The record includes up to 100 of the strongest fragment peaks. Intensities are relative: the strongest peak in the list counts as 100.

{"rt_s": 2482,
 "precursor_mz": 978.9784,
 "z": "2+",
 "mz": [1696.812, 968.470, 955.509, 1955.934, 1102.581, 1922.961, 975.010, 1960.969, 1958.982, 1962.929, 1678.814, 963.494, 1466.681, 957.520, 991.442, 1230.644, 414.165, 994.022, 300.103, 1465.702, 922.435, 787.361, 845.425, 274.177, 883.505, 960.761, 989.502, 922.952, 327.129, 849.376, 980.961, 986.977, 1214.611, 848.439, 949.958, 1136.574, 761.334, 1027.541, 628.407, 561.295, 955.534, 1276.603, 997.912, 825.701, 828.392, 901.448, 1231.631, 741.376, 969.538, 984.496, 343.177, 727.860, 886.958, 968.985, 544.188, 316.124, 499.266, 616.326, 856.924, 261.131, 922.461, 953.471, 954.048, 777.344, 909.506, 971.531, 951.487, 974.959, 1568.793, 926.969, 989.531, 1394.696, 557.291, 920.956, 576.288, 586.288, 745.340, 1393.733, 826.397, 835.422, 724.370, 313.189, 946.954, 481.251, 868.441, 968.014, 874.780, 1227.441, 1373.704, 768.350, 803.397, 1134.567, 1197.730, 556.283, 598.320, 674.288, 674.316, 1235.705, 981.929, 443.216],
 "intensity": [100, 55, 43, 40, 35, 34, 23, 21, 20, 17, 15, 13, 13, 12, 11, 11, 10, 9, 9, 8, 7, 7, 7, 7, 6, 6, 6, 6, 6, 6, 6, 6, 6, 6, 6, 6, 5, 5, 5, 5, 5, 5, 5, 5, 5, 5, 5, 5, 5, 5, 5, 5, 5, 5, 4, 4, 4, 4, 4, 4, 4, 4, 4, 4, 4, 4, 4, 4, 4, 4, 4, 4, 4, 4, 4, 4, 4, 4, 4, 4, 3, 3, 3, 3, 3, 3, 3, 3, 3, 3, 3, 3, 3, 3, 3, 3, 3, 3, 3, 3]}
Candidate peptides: unknown

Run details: In terms of species, the sample is from Caulobacter vibrioides NA1000. Cleavage enzyme: trypsin. The instrument was timsTOF Pro.